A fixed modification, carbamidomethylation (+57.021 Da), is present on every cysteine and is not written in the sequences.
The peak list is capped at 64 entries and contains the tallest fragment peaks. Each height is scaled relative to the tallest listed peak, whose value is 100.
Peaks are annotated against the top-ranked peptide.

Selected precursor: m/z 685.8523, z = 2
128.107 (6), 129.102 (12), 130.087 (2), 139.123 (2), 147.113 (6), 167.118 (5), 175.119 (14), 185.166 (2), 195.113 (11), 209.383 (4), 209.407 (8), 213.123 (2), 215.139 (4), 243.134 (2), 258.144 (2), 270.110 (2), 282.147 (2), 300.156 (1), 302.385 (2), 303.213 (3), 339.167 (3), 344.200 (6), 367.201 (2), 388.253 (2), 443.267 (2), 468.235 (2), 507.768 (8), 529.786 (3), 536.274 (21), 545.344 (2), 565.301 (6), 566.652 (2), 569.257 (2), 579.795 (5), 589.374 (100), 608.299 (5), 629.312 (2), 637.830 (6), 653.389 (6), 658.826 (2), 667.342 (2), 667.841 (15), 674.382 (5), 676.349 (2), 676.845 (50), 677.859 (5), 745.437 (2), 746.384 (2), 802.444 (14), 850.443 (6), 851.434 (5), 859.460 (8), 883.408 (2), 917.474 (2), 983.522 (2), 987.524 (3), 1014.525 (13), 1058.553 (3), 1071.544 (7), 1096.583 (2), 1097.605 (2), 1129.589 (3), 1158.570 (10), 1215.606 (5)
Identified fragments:
ion	m/z
y1	175.119
y2	303.213
y4	545.344
y5	674.382
y7	802.444
y8	917.474
y9	1014.525
y9 2+	507.768
y10	1071.544
y10 2+	536.274
y11	1158.570
y11 2+	579.795
y12	1215.606
y12 2+	608.299
b2	213.123
b3	300.156
b6	569.257
b2-H2O	195.113
b3-H2O	282.147
b4-H2O	339.167
a1	128.107
precursor-H2O 2+	676.845
internal EI-CO	215.139
internal EI	243.134
internal GPD	270.110
Ranked matches:
1) [+42.0106]-LGSGPDGAEEIKR - 90%
Formula: C57H95N17O22
Monoisotopic mass: 1369.6838 Da
Precursor mass error: +4.6 ppm
Backbone bonds with an ion: 10 of 12
Taxon: Homo sapiens
Observed mass: 1369.690 Da
Stretches of unproven order: G7-A8, E10-I11

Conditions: This sample is of Homo sapiens origin. Conditions of this sample: material: cultured breast cancer cells. The proteins were cleaved with trypsin. The peptide ions were fragmented by HCD.